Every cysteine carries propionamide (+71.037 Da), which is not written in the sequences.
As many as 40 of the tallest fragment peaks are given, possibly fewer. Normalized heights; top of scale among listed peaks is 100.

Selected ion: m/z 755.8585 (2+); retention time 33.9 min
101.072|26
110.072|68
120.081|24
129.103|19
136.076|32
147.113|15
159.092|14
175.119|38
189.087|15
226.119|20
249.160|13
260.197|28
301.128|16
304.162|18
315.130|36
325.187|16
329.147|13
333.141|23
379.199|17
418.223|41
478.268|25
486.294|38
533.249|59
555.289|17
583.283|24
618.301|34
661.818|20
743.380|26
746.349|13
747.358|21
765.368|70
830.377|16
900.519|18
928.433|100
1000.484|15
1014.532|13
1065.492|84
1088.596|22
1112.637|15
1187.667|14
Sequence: STSGIHYFAEGWR
Conf.: 50%
Competing matches: STSGLHYFAEGWR (prob. 50%)
Mass alone cannot separate the I and L versions.
Precursor neutral mass: 1509.702 Da
Peak assignments for the first candidate: 175.119 = y1, 418.223 = y3, 618.301 = y5, 765.368 = y6, 928.433 = y7, 1065.492 = y8, 533.249 = y8++, 661.818 = y11++, 189.087 = b2, 333.141 = b4, 583.283 = b6, 746.349 = b7, 315.130 = b4-H2O, 555.289 = a6, 301.128 = internal HY, 110.072 = Imm-H, 120.081 = Imm-F, 136.076 = Imm-Y, 159.092 = Imm-W
Looks chimeric with: VPQVSTPTLVEVSR (2+), giving 325.187 = b3, 900.519 = y8, 1088.596 = y10, 1187.667 = y11

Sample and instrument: The digest was prepared with trypsin. MS/MS acquired on Q Exactive.